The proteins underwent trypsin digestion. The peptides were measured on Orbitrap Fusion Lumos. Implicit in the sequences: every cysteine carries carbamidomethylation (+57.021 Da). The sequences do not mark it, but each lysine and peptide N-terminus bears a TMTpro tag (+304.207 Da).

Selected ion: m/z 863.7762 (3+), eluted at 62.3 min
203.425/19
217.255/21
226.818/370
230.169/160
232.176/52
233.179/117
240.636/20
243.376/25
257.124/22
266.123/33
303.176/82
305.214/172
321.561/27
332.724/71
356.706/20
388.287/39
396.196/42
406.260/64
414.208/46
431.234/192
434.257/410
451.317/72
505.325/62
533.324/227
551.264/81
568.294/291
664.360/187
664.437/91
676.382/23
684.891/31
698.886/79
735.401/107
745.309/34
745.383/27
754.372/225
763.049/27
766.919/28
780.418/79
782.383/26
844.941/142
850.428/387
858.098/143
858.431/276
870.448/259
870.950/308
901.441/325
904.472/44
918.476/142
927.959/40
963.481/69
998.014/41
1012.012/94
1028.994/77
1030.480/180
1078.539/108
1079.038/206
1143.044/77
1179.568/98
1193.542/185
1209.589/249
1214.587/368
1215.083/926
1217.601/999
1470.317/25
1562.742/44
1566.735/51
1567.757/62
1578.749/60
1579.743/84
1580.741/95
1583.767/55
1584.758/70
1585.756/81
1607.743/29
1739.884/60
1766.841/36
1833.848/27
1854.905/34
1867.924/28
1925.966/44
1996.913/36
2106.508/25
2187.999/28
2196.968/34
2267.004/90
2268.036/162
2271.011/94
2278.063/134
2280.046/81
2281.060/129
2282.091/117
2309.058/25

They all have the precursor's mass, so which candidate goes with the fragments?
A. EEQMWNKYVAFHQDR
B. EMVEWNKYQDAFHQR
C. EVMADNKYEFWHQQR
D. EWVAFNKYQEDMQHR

It is C, EVMADNKYEFWHQQR. Matched b and y ions per candidate: 2 for A, 8 for B, 24 for C and 2 for D.

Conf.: 99%
Peak annotations: y(2) (303.176), cleaved tag (305.214), a(1) (406.260), y(3)-NH3 (414.208), y(3) (431.234), b(1) (434.257), a(2) (505.325), b(2) (533.324), y(4)-NH3 (551.264), y(4) (568.294), b(3) (664.360), b(7)++ (698.886), b(4) (735.401), y(5) (754.372), b(8)++ (780.418), b(9)++ (844.941), b(5) (850.428), p-NH3+++ (858.098), p-NH3+++ 13C (858.431), y(10)++ (870.448), y(10)++ 13C (870.950), y(6) (901.441), b(10)++ (918.476), y(11)++ (927.959), y(12)++ (963.481), y(13)++ (1028.994), y(7) (1030.480), y(14)++ (1078.539), y(14)++ 13C (1079.038), y(8) (1193.542), y(10) (1739.884), y(11) (1854.905), y(12) (1925.966)